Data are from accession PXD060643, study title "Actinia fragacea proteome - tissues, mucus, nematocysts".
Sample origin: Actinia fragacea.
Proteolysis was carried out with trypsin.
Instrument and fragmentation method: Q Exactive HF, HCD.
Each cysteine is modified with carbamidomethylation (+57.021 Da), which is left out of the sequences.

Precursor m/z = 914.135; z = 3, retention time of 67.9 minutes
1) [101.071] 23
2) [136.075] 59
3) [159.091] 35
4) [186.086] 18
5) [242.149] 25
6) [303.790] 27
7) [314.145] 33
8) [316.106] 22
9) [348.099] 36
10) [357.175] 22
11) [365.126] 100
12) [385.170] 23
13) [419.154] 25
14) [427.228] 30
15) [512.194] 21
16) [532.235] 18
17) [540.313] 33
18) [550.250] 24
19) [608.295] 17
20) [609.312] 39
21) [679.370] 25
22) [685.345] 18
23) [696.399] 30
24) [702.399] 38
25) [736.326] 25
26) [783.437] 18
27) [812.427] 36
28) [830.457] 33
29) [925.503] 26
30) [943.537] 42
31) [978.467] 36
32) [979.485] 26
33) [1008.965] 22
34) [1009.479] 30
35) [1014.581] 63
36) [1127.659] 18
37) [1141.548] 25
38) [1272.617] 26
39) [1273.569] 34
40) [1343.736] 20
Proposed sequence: IMVHQPSGGAYGQATDIAIQAEEILK (90%)
Molecular formula: C120H194N32O39S
Calculated monoisotopic mass: 2739.3902 Da
Matched intensity: 34%
Bonds covered: 9 of 25
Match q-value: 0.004
Observed mass: 2739.383 Da
Ion assignments: 101.071 (imm. Q); 136.075 (imm. Y); 186.086 (internal-GGA); 609.312 (b5); 702.399 (y6); 830.457 (y7); 943.537 (y8); 978.467 (b10); 1014.581 (y9); 1127.659 (y10); 1141.548 (b11); 1343.736 (y12)